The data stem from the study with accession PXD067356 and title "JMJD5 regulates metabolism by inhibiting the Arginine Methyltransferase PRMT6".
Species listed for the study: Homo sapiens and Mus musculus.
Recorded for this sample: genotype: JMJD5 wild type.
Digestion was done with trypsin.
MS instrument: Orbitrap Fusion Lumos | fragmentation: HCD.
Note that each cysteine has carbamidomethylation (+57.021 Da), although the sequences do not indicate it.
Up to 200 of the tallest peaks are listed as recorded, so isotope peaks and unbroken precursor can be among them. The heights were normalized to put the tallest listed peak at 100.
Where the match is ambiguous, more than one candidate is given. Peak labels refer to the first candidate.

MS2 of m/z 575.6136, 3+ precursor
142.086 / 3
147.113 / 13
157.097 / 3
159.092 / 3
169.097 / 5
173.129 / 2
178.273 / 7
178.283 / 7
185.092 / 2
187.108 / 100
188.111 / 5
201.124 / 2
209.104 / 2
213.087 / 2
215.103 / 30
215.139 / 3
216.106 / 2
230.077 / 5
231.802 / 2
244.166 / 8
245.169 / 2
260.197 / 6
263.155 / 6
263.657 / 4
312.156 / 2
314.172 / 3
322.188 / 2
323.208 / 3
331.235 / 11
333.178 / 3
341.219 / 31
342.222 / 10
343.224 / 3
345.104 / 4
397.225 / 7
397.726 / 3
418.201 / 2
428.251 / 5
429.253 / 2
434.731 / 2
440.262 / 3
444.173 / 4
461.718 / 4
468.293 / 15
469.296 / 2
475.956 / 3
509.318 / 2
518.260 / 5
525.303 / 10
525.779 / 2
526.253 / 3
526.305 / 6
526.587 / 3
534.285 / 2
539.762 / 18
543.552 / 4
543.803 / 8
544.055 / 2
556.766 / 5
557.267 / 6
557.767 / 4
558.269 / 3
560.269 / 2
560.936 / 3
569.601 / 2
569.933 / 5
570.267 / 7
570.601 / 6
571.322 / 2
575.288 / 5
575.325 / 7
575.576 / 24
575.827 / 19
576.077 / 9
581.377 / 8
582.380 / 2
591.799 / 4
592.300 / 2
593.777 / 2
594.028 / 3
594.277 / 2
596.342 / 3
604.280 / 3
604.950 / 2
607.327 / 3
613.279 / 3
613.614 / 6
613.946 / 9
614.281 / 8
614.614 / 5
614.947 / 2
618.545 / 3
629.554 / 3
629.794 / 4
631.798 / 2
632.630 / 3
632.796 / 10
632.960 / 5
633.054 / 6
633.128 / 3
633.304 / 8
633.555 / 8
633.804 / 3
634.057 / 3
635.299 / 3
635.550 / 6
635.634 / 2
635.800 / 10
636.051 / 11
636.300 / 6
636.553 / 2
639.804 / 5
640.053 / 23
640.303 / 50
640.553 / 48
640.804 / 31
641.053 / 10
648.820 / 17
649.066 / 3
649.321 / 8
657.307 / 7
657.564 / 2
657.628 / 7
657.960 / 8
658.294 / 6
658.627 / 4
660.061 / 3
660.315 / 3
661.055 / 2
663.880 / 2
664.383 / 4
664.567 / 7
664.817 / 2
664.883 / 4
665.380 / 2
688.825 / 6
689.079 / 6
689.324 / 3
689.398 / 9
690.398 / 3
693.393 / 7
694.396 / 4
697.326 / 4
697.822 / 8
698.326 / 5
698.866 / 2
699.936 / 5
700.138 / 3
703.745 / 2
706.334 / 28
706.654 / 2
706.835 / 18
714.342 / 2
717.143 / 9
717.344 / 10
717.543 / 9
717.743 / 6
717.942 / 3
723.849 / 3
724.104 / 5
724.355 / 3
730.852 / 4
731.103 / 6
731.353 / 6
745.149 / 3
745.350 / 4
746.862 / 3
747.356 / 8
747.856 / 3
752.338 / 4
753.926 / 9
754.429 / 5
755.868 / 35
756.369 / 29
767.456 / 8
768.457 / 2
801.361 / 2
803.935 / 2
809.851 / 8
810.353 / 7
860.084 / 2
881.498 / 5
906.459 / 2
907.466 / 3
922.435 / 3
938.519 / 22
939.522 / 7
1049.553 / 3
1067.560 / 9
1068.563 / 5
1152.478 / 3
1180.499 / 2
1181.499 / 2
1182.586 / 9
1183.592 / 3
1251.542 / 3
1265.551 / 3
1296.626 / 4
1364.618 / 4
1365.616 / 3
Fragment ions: 147.113 [y1], 260.197 [y2], 331.235 [y3], 468.293 [y4], 581.377 [y5], 767.456 [y6], 881.498 [y7], 938.519 [y8], 1067.560 [y9], 534.285 [y9²⁺], 1182.586 [y10], 591.799 [y10²⁺], 1296.626 [y11], 648.820 [y11²⁺], 706.334 [y12²⁺], 755.868 [y13²⁺], 215.103 [b2], 314.172 [b3], 1049.553 [y9-H2O], 640.303 [y11-NH3²⁺], 697.326 [y12-H2O²⁺], 697.822 [y12-NH3²⁺], 746.862 [y13-H2O²⁺], 747.356 [y13-NH3²⁺], 187.108 [a2], 569.933 [prec-NH3³⁺], 209.104 [internal HA], 230.077 [internal DN], 322.188 [internal LHA], 345.104 [internal DND], 444.173 [internal VDND], 159.092 [imm W], 188.111 [a2 iso1], 216.106 [b2 iso1], 469.296 [y4 iso1], 570.267 [prec-NH3³⁺ iso1], 570.601 [prec-NH3³⁺ iso2], 582.380 [y5 iso1], 592.300 [y10²⁺ iso1], 640.804 [y11-NH3²⁺ iso1], 649.321 [y11²⁺ iso1], 698.326 [y12-NH3²⁺ iso1], 706.835 [y12²⁺ iso1], 747.856 [y13-NH3²⁺ iso1], 756.369 [y13²⁺ iso1], 768.457 [y6 iso1], 939.522 [y8 iso1], 1068.563 [y9 iso1], 1183.592 [y10 iso1]
Rank 1: DVVDNDEGNWLHAIK (confident)
PTMs: none
Molecular formula: C75H113N21O26
Calculated monoisotopic mass: 1723.8166 Da
Mass error: +1.4 ppm
Matched intensity: 42%
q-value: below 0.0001
Observed mass: 1723.819 Da